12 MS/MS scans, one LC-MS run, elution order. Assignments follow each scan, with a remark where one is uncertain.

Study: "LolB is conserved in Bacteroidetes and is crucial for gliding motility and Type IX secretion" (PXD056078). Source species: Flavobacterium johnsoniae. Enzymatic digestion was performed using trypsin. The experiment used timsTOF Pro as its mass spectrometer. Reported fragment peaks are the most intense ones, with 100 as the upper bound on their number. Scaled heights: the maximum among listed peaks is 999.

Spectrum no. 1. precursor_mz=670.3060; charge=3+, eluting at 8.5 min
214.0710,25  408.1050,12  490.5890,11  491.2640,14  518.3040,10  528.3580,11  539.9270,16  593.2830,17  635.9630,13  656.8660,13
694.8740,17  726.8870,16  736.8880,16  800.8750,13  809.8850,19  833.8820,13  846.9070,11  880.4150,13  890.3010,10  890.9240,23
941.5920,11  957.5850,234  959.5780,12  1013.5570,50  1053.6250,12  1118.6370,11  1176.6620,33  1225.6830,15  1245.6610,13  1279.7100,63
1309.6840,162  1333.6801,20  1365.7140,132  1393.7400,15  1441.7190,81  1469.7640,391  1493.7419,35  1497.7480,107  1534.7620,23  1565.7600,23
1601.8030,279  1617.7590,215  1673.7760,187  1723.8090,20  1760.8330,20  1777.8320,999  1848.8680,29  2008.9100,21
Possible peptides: not identified

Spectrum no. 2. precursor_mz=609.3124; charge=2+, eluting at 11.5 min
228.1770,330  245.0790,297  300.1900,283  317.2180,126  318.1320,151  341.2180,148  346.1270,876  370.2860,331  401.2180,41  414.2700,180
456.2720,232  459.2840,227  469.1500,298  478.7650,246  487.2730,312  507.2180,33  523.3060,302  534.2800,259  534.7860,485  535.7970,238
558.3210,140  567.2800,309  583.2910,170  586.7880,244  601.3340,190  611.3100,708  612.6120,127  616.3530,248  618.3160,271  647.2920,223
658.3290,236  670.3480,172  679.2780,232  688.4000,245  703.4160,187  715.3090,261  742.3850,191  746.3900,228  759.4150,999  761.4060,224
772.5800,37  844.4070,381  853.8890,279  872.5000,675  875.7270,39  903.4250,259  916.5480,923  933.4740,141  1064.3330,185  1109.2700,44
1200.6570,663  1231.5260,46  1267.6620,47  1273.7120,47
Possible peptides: {"DETIGKAEAQR": 0.55, "other": 0.45}
Identified fragments: 245.0790 = b2 | 318.1320 = a3 | 346.1270 = b3 | 478.7650 = y9-NH3++ | 487.2730 = y9++ | 742.3850 = y7-NH3 | 759.4150 = y7 | 844.4070 = b8 | 872.5000 = y8

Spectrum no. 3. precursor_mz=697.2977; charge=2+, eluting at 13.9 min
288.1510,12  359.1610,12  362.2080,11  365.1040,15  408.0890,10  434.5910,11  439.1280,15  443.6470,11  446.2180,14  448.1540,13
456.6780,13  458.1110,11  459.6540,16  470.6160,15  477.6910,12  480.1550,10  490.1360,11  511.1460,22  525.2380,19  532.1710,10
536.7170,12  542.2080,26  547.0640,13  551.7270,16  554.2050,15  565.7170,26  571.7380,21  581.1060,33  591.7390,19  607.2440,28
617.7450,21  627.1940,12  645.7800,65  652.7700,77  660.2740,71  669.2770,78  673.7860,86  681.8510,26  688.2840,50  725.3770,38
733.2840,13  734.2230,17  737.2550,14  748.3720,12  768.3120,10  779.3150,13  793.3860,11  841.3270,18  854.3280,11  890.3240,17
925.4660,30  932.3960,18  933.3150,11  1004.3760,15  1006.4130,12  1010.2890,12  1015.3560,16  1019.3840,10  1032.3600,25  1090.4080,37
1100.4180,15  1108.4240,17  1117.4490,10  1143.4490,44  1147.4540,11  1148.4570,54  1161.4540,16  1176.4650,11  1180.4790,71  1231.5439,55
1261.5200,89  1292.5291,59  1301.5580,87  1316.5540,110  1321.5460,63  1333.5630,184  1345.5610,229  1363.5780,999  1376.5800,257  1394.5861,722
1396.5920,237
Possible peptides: none found

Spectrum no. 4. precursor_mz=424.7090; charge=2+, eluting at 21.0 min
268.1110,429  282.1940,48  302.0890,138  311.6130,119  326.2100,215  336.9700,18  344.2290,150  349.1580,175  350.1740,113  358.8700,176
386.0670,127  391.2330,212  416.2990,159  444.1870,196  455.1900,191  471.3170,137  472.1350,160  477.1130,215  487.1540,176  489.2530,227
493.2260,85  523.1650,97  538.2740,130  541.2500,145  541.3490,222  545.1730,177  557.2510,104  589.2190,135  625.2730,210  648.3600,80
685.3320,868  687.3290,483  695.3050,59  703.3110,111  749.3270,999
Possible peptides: not identified

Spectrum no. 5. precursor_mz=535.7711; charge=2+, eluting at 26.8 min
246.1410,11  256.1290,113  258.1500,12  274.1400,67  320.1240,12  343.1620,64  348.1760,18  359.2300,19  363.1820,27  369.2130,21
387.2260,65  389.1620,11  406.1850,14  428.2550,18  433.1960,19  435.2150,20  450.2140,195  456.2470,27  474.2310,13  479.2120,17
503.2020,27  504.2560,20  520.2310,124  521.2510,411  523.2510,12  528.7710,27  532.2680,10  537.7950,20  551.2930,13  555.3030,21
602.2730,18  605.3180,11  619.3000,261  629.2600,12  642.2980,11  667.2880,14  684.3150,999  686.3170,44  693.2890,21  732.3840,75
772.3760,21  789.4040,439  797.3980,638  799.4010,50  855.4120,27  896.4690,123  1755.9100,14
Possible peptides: none found

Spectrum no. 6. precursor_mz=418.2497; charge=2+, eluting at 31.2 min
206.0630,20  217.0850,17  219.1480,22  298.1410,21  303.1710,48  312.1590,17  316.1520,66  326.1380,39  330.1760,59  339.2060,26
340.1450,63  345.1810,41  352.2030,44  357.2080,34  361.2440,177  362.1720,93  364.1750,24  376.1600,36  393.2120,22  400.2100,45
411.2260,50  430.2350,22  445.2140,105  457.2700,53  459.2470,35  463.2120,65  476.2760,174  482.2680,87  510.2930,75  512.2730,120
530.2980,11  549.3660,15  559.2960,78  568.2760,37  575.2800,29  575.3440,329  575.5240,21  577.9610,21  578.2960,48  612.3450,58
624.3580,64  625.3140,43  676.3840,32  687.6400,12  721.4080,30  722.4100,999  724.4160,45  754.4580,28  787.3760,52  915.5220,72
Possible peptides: {"IFVDTLK": 0.80, "other": 0.20}
Identified fragments: 298.1410 = int. VDT-H2O | 316.1520 = int. VDT | 361.2440 = y3 | 362.1720 = int. FVD | 459.2470 = y4-NH3 | 476.2760 = y4 | 575.3440 = y5 | 722.4100 = y6

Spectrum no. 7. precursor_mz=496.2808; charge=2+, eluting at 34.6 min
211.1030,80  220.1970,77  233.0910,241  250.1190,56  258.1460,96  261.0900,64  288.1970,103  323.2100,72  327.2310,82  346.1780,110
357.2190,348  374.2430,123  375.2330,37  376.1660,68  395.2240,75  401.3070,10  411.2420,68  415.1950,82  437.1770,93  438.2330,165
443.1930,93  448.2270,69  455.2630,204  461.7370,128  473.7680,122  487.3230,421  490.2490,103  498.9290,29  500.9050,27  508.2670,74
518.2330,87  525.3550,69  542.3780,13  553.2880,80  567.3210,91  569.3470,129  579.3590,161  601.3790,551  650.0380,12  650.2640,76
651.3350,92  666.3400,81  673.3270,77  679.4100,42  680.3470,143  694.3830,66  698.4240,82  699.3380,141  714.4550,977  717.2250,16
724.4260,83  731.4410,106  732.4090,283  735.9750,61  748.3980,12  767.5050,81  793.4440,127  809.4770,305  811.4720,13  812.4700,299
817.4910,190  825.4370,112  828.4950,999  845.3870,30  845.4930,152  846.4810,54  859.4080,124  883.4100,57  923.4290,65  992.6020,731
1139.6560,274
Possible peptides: {"YNLNLNLK": 0.60, "other": 0.40}
Identified fragments: 250.1190 = a2 | 261.0900 = b2-NH3 | 357.2190 = y3-NH3 | 374.2430 = y3 | 455.2630 = int. NLNL | 487.3230 = y4 | 714.4550 = y6 | 811.4720 = y7-NH3 | 828.4950 = y7

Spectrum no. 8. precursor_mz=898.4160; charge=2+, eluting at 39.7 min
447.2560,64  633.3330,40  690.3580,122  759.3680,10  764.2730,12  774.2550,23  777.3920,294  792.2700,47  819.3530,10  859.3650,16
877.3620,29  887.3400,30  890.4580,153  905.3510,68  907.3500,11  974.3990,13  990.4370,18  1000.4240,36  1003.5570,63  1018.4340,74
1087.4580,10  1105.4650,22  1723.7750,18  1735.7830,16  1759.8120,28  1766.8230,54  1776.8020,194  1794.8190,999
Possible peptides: no confident match

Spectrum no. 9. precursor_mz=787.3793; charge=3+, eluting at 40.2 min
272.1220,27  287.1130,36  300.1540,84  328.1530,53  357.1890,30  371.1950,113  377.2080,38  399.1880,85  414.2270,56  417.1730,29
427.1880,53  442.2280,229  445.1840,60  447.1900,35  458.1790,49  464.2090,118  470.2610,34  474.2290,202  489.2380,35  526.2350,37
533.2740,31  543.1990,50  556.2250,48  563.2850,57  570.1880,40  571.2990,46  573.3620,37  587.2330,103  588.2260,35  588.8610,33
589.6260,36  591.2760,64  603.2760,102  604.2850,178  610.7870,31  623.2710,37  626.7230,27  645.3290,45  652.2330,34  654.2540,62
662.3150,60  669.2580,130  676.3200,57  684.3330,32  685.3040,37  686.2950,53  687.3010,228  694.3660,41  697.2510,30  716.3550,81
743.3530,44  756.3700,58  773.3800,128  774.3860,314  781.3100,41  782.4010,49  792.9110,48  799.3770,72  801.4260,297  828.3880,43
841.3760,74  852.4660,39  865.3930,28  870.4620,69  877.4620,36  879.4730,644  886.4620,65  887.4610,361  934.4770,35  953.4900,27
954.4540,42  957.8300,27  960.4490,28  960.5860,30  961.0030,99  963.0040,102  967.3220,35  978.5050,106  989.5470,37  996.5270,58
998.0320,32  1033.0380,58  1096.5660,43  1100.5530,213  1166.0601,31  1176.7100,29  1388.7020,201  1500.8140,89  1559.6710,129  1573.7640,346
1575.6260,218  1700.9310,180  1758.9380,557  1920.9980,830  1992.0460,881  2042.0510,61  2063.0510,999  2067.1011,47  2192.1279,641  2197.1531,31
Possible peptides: unidentified
Part of the spectrum fits: NDGWNVIGIEPSDR/2 at m/z 786.38, with 474.2290 = y4 | 603.2760 = y5 | 716.3550 = y6 | 773.3800 = y7 | 799.3770 = b7 | 886.4620 = y8

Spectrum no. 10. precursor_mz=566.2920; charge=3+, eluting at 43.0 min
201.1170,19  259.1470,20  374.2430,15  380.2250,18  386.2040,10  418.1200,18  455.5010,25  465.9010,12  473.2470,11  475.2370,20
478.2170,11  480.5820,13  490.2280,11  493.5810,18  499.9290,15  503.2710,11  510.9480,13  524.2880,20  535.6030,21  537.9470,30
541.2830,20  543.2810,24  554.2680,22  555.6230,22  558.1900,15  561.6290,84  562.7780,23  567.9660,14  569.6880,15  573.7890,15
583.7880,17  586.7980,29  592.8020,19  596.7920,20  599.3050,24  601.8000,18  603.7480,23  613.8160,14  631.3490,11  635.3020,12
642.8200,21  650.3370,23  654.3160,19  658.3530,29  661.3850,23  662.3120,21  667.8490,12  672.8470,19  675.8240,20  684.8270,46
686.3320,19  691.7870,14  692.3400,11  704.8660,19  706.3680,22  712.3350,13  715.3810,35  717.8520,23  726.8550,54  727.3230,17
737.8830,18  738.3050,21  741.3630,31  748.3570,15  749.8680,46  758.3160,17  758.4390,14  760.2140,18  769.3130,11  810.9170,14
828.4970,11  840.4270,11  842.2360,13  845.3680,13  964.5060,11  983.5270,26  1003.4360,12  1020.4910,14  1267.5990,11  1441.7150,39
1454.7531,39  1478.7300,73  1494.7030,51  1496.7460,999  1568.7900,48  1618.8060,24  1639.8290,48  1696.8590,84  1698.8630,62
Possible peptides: unidentified

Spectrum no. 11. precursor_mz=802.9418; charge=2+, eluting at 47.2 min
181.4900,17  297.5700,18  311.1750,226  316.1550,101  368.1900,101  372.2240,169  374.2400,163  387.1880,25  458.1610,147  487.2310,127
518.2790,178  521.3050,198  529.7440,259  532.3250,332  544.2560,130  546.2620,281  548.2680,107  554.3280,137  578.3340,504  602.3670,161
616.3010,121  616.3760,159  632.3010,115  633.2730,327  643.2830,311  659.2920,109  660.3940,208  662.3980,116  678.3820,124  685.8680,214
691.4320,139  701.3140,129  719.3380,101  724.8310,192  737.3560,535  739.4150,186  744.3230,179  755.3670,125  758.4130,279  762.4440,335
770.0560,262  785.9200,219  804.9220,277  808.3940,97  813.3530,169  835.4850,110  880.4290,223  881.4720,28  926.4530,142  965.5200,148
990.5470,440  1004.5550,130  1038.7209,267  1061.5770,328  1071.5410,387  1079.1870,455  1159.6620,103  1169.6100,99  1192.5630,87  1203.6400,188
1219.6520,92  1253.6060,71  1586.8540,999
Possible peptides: {"QSLGTDGIAAIGFGLGK": 0.85, "other": 0.15}
Modified residues: none | Intensity explained: 15% | Backbone bonds with an ion: 6 of 16
Identified fragments: 311.1750 = b3-H2O | 368.1900 = b4-H2O | 374.2400 = y4 | 521.3050 = y5 | 578.3340 = y6 | 659.2920 = b7 | 755.3670 = b8-NH3 | 762.4440 = y8 | 1219.6520 = y13

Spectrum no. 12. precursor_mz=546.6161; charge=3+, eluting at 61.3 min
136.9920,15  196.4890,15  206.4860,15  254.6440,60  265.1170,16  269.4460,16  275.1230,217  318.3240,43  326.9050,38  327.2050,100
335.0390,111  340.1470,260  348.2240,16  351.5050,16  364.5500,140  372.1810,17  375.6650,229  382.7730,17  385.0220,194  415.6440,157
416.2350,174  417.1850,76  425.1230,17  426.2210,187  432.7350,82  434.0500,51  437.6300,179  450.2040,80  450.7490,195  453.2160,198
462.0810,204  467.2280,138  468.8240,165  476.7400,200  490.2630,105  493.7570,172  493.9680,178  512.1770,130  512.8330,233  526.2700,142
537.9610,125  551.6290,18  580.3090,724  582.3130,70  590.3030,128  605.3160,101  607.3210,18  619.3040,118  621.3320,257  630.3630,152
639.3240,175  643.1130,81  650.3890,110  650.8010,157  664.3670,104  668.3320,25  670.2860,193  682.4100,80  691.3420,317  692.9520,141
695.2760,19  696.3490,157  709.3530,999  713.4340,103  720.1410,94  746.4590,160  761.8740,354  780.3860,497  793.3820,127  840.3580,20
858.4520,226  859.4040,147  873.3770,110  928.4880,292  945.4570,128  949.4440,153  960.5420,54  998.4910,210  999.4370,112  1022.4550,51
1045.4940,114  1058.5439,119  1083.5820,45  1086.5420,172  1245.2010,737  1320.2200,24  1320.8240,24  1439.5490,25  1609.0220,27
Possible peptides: {"LTSHLSAFAELEYR via the M+1 peak": 0.90}
Modified residues: none | Intensity explained: 27% | Backbone bonds with an ion: 6 of 13
Identified fragments: 450.2040 = y3-NH3 | 467.2280 = y3 | 580.3090 = y4 | 621.3320 = b6-H2O | 668.3320 = y11++ | 691.3420 = y5-H2O | 709.3530 = y5 | 780.3860 = y6 | 928.4880 = b9 | 998.4910 = y8